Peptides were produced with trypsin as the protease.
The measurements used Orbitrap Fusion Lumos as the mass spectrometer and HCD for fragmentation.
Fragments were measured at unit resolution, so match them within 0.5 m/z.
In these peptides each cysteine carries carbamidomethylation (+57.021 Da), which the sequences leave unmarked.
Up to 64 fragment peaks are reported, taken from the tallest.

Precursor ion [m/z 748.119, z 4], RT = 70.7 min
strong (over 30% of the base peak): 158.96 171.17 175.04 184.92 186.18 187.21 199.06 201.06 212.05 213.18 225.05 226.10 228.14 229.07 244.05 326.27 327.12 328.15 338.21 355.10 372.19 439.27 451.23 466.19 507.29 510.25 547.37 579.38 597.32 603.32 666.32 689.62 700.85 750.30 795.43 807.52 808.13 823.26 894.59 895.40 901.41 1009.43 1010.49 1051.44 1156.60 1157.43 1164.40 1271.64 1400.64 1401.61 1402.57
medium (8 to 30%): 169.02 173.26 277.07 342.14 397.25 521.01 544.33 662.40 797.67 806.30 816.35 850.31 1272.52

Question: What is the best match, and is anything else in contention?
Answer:
#1 SHLGAENNIDLVLNVEDFDVESKFER (prob. 99%)

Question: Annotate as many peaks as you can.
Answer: y_1 at 175.04 | b_2 at 225.05 | b_3 at 338.21 | b_7++ at 355.10 | y_3 at 451.23 | b_5 at 466.19 | y_4 at 579.38 | y_5 at 666.32 | y_6 or b_15++ at 795.43 | b_8-NH3 at 806.30 | y_13++ at 807.52 | b_8 at 823.26 | y_8 at 1009.43 | y_8 isotope at 1010.49 | b_10 at 1051.44 | y_9 at 1156.60 | y_9 isotope at 1157.43 | y_10 at 1271.64 | y_10 isotope at 1272.52 | y_11 at 1400.64 | y_11 isotope at 1401.61

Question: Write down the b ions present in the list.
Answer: b2, b3, b5, b7, b8 and b10.

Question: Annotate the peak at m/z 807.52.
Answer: The peak at m/z 807.52 is y_13++: the last 13 residues (NVEDFDVESKFER), charge 2+.